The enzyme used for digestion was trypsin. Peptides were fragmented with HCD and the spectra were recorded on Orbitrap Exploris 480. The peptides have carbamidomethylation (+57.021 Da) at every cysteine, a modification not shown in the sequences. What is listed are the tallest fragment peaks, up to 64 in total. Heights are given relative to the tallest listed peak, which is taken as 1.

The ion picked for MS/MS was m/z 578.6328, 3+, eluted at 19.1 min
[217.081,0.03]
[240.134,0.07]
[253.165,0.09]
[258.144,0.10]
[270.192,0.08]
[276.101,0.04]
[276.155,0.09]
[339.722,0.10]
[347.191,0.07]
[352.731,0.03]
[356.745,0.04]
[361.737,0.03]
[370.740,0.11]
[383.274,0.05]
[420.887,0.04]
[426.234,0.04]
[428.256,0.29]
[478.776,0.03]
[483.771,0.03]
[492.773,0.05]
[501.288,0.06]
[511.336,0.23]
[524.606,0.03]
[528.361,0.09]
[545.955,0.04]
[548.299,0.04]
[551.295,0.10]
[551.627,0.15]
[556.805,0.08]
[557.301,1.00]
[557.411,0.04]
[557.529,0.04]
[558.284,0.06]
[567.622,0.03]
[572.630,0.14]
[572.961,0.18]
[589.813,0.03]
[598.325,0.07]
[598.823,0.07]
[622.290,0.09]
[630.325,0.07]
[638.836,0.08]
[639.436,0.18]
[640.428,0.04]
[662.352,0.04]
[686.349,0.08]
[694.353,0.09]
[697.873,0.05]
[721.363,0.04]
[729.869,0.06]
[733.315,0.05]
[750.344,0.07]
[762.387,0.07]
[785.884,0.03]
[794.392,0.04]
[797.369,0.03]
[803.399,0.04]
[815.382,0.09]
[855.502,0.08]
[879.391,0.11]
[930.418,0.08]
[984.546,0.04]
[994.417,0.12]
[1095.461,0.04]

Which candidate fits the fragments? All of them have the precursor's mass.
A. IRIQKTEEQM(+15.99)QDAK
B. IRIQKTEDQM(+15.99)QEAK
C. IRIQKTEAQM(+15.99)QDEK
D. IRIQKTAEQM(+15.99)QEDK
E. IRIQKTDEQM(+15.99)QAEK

E fits best.

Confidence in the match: 99%
Fragment assignments:
217.081,TD internal
253.165,b2-NH3
258.144,y2-H2O
270.192,b2
276.101,QM(+15.99) internal
276.155,y2
347.191,y3
361.737,b6-H2O^2
370.740,b6^2
383.274,b3
428.256,b7^2
483.771,b8-H2O^2
492.773,b8^2
511.336,b4
548.299,b9-NH3^2
556.805,b9^2
557.301,precursor-CH4SO^3
558.284,y5-CH4SO
572.630,precursor-H2O^3
572.961,precursor-NH3^3
622.290,y5
630.325,b10^2
639.436,b5
686.349,y6-CH4SO
694.353,b11^2
721.363,b12-NH3^2
729.869,b12^2
733.315,y6-NH3
750.344,y6
785.884,b13-NH3^2
794.392,b13^2
855.502,b7
879.391,y7
930.418,y8-CH4SO
984.546,b8
994.417,y8
1095.461,y9